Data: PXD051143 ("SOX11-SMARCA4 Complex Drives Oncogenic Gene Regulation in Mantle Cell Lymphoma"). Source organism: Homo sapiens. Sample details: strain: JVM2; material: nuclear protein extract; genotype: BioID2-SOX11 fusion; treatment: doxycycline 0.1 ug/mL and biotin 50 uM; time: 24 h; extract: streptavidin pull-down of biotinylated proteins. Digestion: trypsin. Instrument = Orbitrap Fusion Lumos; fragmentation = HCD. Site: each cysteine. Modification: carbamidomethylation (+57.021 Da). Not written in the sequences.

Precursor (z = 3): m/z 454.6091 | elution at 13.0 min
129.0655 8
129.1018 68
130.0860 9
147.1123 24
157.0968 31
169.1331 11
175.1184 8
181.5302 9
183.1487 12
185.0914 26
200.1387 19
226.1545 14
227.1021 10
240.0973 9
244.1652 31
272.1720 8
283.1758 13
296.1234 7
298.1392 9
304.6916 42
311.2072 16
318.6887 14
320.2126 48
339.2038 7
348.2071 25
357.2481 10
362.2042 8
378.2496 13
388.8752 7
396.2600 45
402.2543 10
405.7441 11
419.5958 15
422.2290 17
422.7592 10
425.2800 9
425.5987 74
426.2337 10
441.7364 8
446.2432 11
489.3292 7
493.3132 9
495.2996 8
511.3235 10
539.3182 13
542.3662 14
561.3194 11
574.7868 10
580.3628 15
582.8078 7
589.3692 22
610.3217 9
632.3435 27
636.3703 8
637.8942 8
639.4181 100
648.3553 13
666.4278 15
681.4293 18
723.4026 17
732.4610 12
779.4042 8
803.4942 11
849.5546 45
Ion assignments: y1 +K 147.1123 | y2 +P 244.1652 | y3 +L 357.2481 | y5 +GK 542.3662 | y6 +P 639.4181 | y6(2+) 320.2126 | y8 +PL 849.5546 | y8(2+) 425.2800 | y9(2+) +K 489.3292 | y11(2+) +EA 589.3692 | y12(2+) +P 637.8942 | y12(3+) 425.5987 | b2 +SP 185.0914 | b6 610.3217 | b7 +L 723.4026 | b7(2+) 362.2042 | y1-18 129.1018 | y1-17 130.0860 | y2-18 226.1545 | y11-18(2+) 580.3628 | b3-18 296.1234 | a2 157.0968 | int(PGK) 283.1758 | int(PEA) 298.1392 | int(LPGK) 396.2600 | int(PEAK) 426.2337 | int(PLPGK) 493.3132 | int(PEAKPL) 636.3703
Possible sequences:
1) SPEAKPLPGKLPK	confident
PTMs: none
Calculated monoisotopic mass: 1360.8078 Da
Error: -1.7 ppm
Cleavages seen: 10 of 12
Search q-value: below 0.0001
Protein match: 28S rRNA (cytosine(4447)-C(5))-methyltransferase (NOP2, P46087)
Protein positions: 67-79
Organism: Homo sapiens
Observed mass: 1360.805 Da
Residues the ladder does not order: E3-A4, G9-K10